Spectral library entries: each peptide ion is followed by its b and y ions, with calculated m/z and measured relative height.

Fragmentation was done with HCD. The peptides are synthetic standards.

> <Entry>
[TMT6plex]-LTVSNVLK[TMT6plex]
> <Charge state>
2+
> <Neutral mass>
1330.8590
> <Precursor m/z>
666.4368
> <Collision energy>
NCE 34
peak_mz  I(rel) (%)  ion
343.254  88.0  b1+
376.276  75.0  y1+
444.302  60.0  b2+
489.360  58.0  y2+
543.370  47.0  b3+
588.428  22.0  y3+
630.402  23.0  b4+
702.471  31.0  y4+
744.445  40.0  b5+
789.503  90.0  y5+
843.514  56.0  b6+
888.572  41.0  y6+
956.598  42.0  b7+
989.619  100.0  y7+

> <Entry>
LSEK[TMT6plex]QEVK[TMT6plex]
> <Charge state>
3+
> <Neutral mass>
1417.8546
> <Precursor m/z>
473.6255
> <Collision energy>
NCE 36
peak_mz  I(rel) (%)  ion
201.123  18.0  b2+
238.176  1.0  y2++
344.216  4.0  b4++
376.276  100.0  y1+
475.344  98.0  y2+
545.355  40.0  y5++
604.387  44.0  y3+
609.877  29.0  y6++
653.393  44.0  y7++
687.424  12.0  b4+
732.445  22.0  y4+
815.482  2.0  b5+
944.525  1.0  b6+
1043.593  1.0  b7+

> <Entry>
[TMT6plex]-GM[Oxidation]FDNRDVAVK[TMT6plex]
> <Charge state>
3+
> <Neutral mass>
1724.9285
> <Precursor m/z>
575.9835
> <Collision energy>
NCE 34
peak_mz  I(rel) (%)  ion
287.192  1.0  b1+
376.276  9.0  y1+
434.227  1.0  b2+
475.344  6.0  y2+
483.737  1.0  b6++
515.814  100.0  y7++
541.250  3.0  b7++
546.381  10.0  y3+
645.450  5.0  y4+
646.862  2.0  y9++
696.322  10.0  b4+
760.477  3.0  y5+

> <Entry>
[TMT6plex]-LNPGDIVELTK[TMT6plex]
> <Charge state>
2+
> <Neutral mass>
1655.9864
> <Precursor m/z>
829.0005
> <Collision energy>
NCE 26
peak_mz  I(rel) (%)  ion
343.254  50.0  b1+
376.276  28.0  y1+
457.297  100.0  b2+
477.323  21.0  y2+
554.350  4.0  b3+
590.407  26.0  y3+
600.855  10.0  y9++
657.877  6.0  y10++
719.450  19.0  y4+
726.398  85.0  b5+
818.518  15.0  y5+
839.482  13.0  b6+
931.603  80.0  y6+
938.551  10.0  b7+
1067.593  20.0  b8+
1103.651  7.0  y8+
1180.677  5.0  b9+
1200.704  68.0  y9+
1281.725  12.0  b10+
1314.747  40.0  y10+

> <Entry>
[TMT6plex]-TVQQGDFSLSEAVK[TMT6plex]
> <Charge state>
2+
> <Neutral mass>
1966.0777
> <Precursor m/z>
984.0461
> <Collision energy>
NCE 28
peak_mz  I(rel) (%)  ion
331.218  29.0  b1+
376.276  100.0  y1+
430.286  46.0  b2+
475.344  29.0  y2+
546.381  58.0  y3+
558.345  43.0  b3+
675.424  10.0  y4+
686.403  40.0  b4+
743.425  8.0  b5+
762.456  35.0  y5+
858.452  90.0  b6+
875.540  20.0  y6+
1005.520  22.0  b7+
1092.552  18.0  b8+
1109.640  55.0  y8+
1205.636  19.0  b9+
1224.667  10.0  y9+
1281.689  26.0  y10+
1409.747  17.0  y11+
1421.711  23.0  b11+
1492.748  22.0  b12+
1537.806  14.0  y12+
1591.817  25.0  b13+
1636.874  8.0  y13+

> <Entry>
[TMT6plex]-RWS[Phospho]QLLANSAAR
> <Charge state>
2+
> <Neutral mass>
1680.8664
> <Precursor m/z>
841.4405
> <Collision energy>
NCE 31
peak_mz  I(rel) (%)  ion
175.119  100.0  y1+
246.156  7.0  y2+
317.193  14.0  y3+
386.271  83.0  b1+
404.225  16.0  y4+
518.268  10.0  y5+
547.292  5.0  b6++
572.351  10.0  b2+
589.305  25.0  y6+
702.389  25.0  y7+
815.473  22.0  y8+
943.532  38.0  y9+
1093.576  9.0  b6+

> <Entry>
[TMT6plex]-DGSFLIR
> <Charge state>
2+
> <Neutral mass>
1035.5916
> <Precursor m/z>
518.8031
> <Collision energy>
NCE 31
peak_mz  I(rel) (%)  ion
175.119  76.0  y1+
288.203  4.0  y2+
345.197  18.0  b1+
401.287  3.0  y3+
402.219  1.0  b2+
489.251  10.0  b3+
548.355  3.0  y4+
636.319  58.0  b4+
692.409  33.0  y6+
749.403  100.0  b5+
862.487  36.0  b6+

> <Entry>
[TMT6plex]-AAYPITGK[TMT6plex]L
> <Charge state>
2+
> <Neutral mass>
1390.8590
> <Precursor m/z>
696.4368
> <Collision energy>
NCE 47
peak_mz  I(rel) (%)  ion
301.207  88.0  b1+
372.244  100.0  b2+
489.360  6.0  y2+
535.308  36.0  b3+
546.381  13.0  y3+
632.361  4.0  b4+
647.429  17.0  y4+
745.445  3.0  b5+
760.513  3.0  y5+
846.492  1.0  b6+
857.566  12.0  y6+

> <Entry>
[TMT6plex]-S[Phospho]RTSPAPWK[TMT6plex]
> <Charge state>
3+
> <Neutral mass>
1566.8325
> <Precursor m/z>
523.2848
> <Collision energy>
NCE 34
peak_mz  I(rel) (%)  ion
277.138  5.0  b2++
327.662  3.0  b3++
330.208  80.0  y3++
365.726  3.0  y4++
371.178  13.0  b4++
376.276  52.0  y1+
397.169  3.0  b1+
414.252  3.0  y5++
419.705  4.0  b5++
455.223  46.0  b6++
457.768  3.0  y6++
503.750  2.0  b7++
562.355  49.0  y2+
586.343  7.0  y8++
659.408  100.0  y3+
730.445  11.0  y4+
827.498  15.0  y5+
909.439  3.0  b6+
914.530  6.0  y6+
1015.577  2.0  y7+

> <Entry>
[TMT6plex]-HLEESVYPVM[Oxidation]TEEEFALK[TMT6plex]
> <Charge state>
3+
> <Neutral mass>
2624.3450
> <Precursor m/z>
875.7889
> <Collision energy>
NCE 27
peak_mz  I(rel) (%)  ion
367.229  3.8  b1+
376.276  88.5  y1+
413.219  14.1  b5++
462.753  11.5  b6++
480.313  2.6  b2+
489.360  71.8  y2+
544.285  11.5  b7++
560.397  66.7  y3+
592.811  11.5  b8++
609.356  5.1  b3+
642.345  6.4  b9++
707.465  51.3  y4+
715.863  6.4  b10++
738.398  14.1  b4+
769.902  20.5  y11++
825.430  17.9  b5+
836.508  29.5  y5+
851.434  5.1  y12++
895.429  6.4  b13++
924.499  61.5  b6+
959.951  10.3  b14++
965.551  28.2  y6+
1087.562  100.0  b7+
1094.593  10.3  y7+
1195.641  16.7  y8+
1283.683  9.0  b9+

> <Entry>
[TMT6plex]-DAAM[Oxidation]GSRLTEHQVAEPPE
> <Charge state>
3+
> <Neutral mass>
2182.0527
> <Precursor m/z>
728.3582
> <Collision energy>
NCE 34
peak_mz  I(rel) (%)  ion
148.060  1.0  y1+
245.113  72.0  y2+
342.166  100.0  y3+
345.197  7.0  b1+
416.234  2.0  b2+
487.271  2.0  b3+
639.321  11.0  b10++
707.851  20.0  b11++
771.880  16.0  b12++
821.414  8.0  b13++
856.933  7.0  b14++
921.454  10.0  b15++

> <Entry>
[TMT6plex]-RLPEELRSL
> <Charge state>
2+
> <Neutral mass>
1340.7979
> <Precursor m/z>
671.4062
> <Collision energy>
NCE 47
peak_mz  I(rel) (%)  ion
132.102  28.0  y1+
219.134  29.0  y2+
363.229  35.0  b4++
375.235  63.0  y3+
386.271  100.0  b1+
427.750  62.0  b5++
484.292  12.0  b6++
488.319  71.0  y4+
499.355  11.0  b2+
562.343  13.0  b7++
617.362  18.0  y5+
725.451  29.0  b4+
746.404  9.0  y6+
843.457  63.0  y7+
854.493  53.0  b5+
956.541  24.0  y8+
967.577  15.0  b6+